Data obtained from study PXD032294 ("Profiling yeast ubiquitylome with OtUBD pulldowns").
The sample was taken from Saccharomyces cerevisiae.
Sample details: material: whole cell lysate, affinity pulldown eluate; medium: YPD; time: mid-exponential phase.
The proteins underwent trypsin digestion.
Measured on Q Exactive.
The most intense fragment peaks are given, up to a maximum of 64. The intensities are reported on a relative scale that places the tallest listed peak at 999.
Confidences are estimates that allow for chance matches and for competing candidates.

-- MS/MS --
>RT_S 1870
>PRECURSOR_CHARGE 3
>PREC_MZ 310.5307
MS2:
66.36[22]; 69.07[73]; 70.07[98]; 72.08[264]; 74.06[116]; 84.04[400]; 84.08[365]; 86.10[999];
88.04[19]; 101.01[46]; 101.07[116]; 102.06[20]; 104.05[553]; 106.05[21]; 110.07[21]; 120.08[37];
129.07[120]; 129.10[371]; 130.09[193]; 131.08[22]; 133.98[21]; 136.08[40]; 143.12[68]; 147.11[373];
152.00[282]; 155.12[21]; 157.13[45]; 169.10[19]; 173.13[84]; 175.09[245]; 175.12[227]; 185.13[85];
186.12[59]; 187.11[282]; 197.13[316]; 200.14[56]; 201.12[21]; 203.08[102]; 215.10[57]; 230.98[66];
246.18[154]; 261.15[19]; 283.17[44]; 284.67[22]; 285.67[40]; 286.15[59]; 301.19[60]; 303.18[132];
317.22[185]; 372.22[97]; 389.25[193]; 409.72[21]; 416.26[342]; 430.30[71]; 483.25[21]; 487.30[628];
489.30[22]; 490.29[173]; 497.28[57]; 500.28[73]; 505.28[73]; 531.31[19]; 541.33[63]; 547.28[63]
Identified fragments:
imm V	72.08
y(1)^2	74.06
imm Q-NH3	84.04
imm K-NH3	84.08
imm L/I	86.10
imm Q	101.07
y(1)-H2O	129.10
y(1)-NH3	130.09
y(1)	147.11
b(2)	200.14
y(2)	246.18
b(3)-H2O	283.17
b(3)	301.19
y(3)	317.22
b(4)	372.22
y(4)	430.30
b(5)-NH3	483.25
b(5)	500.28
y(5)-NH3	541.33
Proposed sequence: KATAQIAVK, probability 0.99
Modified residues: none
Formula: C41H76N12O12
Intensity explained: 45%
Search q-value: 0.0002
Protein match: Heat shock protein STI1 (STI1, P15705)
Protein positions: 470-478
Precursor neutral mass: 928.570 Da